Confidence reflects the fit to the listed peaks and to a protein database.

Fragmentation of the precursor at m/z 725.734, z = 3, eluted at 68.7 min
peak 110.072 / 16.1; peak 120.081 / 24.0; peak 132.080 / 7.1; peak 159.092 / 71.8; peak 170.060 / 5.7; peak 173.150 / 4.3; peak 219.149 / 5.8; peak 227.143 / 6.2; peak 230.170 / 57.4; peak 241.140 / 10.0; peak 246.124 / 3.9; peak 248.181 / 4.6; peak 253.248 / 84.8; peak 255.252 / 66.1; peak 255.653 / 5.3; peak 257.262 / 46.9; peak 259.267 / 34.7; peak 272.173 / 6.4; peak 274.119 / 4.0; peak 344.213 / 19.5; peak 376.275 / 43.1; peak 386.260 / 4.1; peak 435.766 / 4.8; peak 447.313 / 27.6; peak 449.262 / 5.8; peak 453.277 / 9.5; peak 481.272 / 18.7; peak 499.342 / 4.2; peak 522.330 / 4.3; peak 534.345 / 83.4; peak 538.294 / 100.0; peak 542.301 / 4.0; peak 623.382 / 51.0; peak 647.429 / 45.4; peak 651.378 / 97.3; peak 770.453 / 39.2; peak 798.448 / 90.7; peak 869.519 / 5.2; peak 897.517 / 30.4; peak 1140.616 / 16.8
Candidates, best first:
#1 [TMT6plex]-NHGIFVWGDSWISAK[TMT6plex], confident
Chemical formula: C97[13C]8H153N23[15N]2O25
Calculated mass: 2174.1679 Da
Bond coverage: 12 of 14
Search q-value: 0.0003
Protein: Class II aldolase/adducin N-terminal domain-containing protein (KIW84_056792, A0A9D4X1G3)
Residues: 210-224
Ions assigned:
110.07	Imm-H
120.08	Imm-F
159.09	Imm-W
230.17	intact tag
241.14	b2^2
246.12	int. SW-CO
274.12	int. SW
344.21	b1
376.28	y1
447.31	y2
449.26	b6^2
453.28	a2
481.27	b2
534.35	y3
538.29	b3
542.30	b7^2
623.38	a4
647.43	y4
651.38	b4
770.45	a5
798.45	b5
869.52	a6
897.52	b6
1140.62	b8

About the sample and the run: The sample under study is from Lathyrus oleraceus subsp. oleraceus. Digestion: trypsin. Instrument: Q Exactive.